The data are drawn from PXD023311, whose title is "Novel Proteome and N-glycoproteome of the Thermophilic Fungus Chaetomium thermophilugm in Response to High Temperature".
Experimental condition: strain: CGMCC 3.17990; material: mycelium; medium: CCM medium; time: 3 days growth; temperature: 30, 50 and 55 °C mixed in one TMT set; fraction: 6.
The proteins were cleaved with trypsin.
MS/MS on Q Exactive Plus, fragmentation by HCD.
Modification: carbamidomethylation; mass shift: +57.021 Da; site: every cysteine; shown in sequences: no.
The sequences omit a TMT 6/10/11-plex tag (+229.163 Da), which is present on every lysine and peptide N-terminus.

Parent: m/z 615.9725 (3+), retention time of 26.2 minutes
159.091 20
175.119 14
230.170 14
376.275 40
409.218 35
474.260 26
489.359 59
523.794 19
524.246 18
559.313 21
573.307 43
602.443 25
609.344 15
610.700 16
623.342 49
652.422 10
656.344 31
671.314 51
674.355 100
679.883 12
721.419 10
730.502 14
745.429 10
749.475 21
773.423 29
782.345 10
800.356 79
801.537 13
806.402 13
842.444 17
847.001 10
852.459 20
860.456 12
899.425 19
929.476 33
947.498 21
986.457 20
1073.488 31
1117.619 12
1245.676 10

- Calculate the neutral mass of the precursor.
  Using (m/z − 1.00728) × 3, the mass is 1844.896 Da.

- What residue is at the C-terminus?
  R (arginine).

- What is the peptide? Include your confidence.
  LDDTVSSVEFDYAR - almost certain

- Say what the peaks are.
  b4 at 674.355; y6 at 800.356; y5 at 671.314; b3 at 573.307; y3 at 409.218; b7-H2O at 929.476; b4-H2O at 656.344; y9 at 1073.488; b5 at 773.423; y8 at 986.457; y7 at 899.425; y4 at 524.246; b6-H2O at 842.444; y1 at 175.119; tag ion at 230.170; b6 at 860.456; y6-H2O at 782.345; a5 at 745.429
Probable second peptide in the scan: RPFTSEVAQILK [z=3] - y1 at 376.275; y2 at 489.359; y3 at 602.443; y4 at 730.502; y5 at 801.537; b8 at 1117.619; b9 at 1245.676